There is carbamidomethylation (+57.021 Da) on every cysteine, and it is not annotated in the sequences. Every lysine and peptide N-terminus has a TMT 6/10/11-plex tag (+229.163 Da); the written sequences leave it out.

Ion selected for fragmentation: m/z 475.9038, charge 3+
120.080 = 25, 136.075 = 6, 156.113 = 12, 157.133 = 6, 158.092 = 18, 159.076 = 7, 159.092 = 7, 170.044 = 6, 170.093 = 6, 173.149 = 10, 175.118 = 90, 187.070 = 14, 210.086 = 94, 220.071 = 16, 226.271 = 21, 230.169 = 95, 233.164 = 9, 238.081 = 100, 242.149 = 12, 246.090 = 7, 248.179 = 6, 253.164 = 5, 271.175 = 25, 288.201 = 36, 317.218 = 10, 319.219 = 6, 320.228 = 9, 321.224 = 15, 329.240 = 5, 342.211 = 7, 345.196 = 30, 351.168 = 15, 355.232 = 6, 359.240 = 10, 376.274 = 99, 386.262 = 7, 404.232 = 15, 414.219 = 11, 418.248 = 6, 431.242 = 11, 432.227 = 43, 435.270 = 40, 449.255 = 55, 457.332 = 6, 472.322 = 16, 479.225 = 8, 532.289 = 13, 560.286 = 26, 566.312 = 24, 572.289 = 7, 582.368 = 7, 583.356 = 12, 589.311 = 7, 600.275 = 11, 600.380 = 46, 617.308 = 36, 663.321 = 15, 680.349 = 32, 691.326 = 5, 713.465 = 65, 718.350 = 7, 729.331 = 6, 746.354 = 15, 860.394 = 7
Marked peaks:
y1	175.118
y2	288.201
y3	435.270
y4	566.312
y5	680.349
b1	345.196
b2	432.227
b3	560.286
b4	617.308
b5	746.354
b6	860.394
y1-NH3	158.092
y2-NH3	271.175
y5-NH3	663.321
b2-H2O	414.219
b4-NH3	600.275
a2	404.232
a3	532.289
a4	589.311
a5	718.350
immonium F	120.080
whole tag	230.169
Possible identities:
- DSQGENMFLR [very strong, 99%]
Monoisotopic mass: 1424.6921 Da
Precursor mass error: -1.8 ppm
Source protein: Nuclear pore complex protein Nup93 (NUP93, Q8N1F7)
Residues: 559-568
Species: Homo sapiens
Precursor neutral mass: 1424.690 Da

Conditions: In terms of species, the sample is from Homo sapiens. Sample details: strain: SaOS-2; material: osteosarcoma cells; tmt mix: MST4 overexpression and empty vector control, three replicates each. The protease here was trypsin. Which instrument and fragmentation? Orbitrap Fusion and HCD.